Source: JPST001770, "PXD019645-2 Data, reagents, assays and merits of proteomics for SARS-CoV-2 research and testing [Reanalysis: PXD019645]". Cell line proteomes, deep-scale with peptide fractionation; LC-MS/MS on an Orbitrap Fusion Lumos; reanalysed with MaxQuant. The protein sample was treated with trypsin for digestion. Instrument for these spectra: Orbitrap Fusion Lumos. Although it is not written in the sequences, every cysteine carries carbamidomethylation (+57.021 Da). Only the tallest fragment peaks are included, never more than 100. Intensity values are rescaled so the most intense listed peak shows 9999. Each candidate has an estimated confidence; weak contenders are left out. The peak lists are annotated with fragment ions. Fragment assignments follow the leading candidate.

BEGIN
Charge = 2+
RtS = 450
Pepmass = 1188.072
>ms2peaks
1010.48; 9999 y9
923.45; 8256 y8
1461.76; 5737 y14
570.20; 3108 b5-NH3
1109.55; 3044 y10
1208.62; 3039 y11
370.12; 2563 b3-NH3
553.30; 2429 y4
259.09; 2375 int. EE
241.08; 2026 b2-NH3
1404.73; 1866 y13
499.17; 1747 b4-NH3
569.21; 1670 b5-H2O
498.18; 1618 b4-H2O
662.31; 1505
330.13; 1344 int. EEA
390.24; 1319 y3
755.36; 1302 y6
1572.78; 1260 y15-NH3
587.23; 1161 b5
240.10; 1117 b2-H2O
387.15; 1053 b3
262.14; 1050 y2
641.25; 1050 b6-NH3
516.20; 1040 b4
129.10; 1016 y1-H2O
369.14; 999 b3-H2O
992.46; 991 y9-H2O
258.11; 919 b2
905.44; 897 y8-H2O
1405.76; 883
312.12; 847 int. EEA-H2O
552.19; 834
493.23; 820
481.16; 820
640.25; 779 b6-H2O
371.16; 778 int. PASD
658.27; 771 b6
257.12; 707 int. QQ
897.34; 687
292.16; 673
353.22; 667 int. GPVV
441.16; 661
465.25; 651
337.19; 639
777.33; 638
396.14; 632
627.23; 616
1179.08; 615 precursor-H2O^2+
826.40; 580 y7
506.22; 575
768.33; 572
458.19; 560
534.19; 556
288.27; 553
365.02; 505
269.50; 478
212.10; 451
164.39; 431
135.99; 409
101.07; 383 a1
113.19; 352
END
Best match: QEEEAAQQGPVVVSPASDYKDK
Probability: 99%
Modified residues: none; Chemical formula: C101H159N27O39; Calculated monoisotopic mass: 2374.1288 Da; Explained intensity: 82%; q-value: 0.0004; Residues the ladder does not order: Q1-E2, P10-V11, S17-D18, D21-K22